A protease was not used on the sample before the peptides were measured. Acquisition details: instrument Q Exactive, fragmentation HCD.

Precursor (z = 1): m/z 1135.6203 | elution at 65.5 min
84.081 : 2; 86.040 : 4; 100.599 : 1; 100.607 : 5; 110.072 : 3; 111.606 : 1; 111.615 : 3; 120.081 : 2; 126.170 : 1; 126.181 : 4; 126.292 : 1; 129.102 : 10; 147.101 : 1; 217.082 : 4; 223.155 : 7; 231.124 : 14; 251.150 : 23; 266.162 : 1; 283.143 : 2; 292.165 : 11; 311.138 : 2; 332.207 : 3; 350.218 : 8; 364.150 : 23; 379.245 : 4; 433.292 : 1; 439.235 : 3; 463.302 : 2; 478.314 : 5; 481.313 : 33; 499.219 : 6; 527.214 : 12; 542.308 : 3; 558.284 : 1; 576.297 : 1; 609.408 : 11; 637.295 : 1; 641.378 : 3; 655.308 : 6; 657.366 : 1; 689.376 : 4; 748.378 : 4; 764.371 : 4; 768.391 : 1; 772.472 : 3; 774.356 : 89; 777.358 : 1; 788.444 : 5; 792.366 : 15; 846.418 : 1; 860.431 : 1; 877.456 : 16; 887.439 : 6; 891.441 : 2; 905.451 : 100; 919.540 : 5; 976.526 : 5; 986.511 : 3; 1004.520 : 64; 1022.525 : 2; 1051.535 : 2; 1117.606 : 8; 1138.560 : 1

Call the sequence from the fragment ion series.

The precursor at m/z 1135.6203, charge 1+, has a neutral mass of 1134.613 Da.

y series, reading in from the C-terminus, initial value water plus a proton (19.018):
y ion 481.313: +462.295 = an unresolved gap
y ion 609.408: +128.095 = K
y ion 772.472: +163.064 = Y
y ion 919.540: +147.068 = F
MH+ - last y ion: 216.08 = possibly C + L/I, or D + T, or E + S

b ladder, starting at 1.007 for a proton, read from the N-terminus:
b2 217.082: +216.075 = possibly C + L/I, or D + T, or E + S
b3 364.150: +147.068 = F
b4 527.214: +163.064 = Y
b5 655.308: +128.094 = K
b6 792.366: +137.058 = H
b7 905.451: +113.085 = L/I
b8 1004.520: +99.069 = V
What remains between the final b ion and the whole peptide (MH+, less water)? 113.09 = L/I

These singly charged ions give only part of the sequence: {216.075}FYKHLVL. L stands for leucine or isoleucine, which have the same mass.

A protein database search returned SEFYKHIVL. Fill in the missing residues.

SE accounts for the 216.075 gap (calc. 216.075).
Calculated mass 1134.607 Da; observed 1134.613 Da.

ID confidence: 99%
Explained peaks: 481.31 y4, 609.41 y5 +K, 772.47 y6 +Y, 919.54 y7 +F, 217.08 b2 +SE, 364.15 b3 +F, 527.21 b4 +Y, 655.31 b5 +K, 792.37 b6 +H, 905.45 b7 +I, 1004.52 b8 +V, 463.30 y4-H2O, 637.30 b5-H2O, 774.36 b6-H2O, 887.44 b7-H2O, 986.51 b8-H2O, 499.22 a4, 764.37 a6, 877.46 a7, 976.53 a8, 1117.61 parent-H2O, 223.16 HI-CO internal, 251.15 HI internal, 266.16 KH internal, 283.14 FY-CO internal, 292.17 YK internal, 311.14 FY internal, 350.22 HIV internal, 379.25 KHI internal, 439.24 FYK internal, 478.31 KHIV internal, 542.31 YKHI internal, 576.30 FYKH internal, 84.08 Imm-K-NH3, 110.07 Imm-H, 120.08 Imm-F